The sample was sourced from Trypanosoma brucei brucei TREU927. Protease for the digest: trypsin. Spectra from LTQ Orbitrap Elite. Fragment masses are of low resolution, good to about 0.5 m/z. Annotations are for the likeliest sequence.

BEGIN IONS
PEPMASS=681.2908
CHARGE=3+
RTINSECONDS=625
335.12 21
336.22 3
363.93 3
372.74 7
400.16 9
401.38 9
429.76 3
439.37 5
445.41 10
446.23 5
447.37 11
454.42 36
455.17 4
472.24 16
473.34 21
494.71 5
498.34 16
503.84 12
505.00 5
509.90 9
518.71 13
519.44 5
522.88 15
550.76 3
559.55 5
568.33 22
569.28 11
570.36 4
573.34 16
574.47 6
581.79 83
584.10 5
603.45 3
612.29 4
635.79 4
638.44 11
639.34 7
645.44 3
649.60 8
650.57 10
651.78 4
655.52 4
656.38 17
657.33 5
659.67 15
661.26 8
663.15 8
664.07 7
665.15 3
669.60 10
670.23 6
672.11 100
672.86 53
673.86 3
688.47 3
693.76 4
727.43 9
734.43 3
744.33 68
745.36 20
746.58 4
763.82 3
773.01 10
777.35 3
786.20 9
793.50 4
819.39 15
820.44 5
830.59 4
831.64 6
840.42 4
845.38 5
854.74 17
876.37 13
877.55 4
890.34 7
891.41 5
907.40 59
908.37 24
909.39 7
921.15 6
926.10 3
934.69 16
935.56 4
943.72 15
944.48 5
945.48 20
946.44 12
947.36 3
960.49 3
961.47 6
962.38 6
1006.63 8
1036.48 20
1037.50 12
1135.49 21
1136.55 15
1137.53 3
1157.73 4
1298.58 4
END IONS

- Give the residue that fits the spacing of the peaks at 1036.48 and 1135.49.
  gap=99.01; residue=valine (V); residue mass=99.07

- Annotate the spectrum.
  335.12 y2, 472.24 y3, 573.34 y4, 744.33 y6, 907.40 y7, 454.42 y7^2+, 1006.63 y8, 503.84 y8^2+, 612.29 y10^2+, 773.01 y13^2+, 943.72 y16^2+, 498.34 b4, 656.38 b6, 819.39 b7, 876.37 b8, 1036.48 b9, 518.71 b9^2+, 1135.49 b10, 568.33 b10^2+, 1298.58 b11, 786.20 b14^2+, 854.74 b15^2+, 455.17 y3-17, 890.34 y7-17, 509.90 b9-18^2+ or y13-18^3+, 934.69 b16^2+ or y16-18^2+, 574.47 y4 isotope, 657.33 b6 isotope, 745.36 y6 isotope, 820.44 b7 isotope, 877.55 b8 isotope, 891.41 y7-17 isotope, 908.37 y7 isotope, 1037.50 b9 isotope, 1136.55 b10 isotope

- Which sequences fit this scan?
  RPEDASYGC[+57.0215]VYGNTHC[+57.0215]R - firm, 99%